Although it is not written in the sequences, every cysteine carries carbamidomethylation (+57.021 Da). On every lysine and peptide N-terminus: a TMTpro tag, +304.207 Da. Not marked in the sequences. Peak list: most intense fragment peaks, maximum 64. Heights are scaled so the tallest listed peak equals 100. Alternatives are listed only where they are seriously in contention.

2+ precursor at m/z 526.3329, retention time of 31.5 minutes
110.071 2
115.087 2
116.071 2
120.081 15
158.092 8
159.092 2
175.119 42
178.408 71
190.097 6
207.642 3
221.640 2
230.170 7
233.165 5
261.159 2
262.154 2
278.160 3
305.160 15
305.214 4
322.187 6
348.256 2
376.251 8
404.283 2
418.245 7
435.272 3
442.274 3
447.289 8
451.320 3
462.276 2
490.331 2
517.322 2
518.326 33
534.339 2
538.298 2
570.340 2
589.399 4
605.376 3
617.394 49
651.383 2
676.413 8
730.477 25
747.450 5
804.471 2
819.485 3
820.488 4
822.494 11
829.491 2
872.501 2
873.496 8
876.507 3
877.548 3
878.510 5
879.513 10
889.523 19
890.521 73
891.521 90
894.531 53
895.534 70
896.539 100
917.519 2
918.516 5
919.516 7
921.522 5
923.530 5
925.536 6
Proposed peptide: AAAVFLR
Confidence: 0.70
Explained peaks: y1 +R 175.119; y3 +FL 435.272; y4 +V 534.339; y5 +A 605.376; y6 +A 676.413; b1 +A 376.251; b2 +A 447.289; b3 +A 518.326; b4 +V 617.394; b6 +FL 877.548; y1-NH3 158.092; y3-NH3 418.245; a1 348.256; a3 490.331; a4 589.399; Imm-F 120.081; cleaved tag 305.214

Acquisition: The sample is from Homo sapiens. Protease used: trypsin. Tandem mass spectra were obtained on Orbitrap Fusion Lumos by means of HCD fragmentation.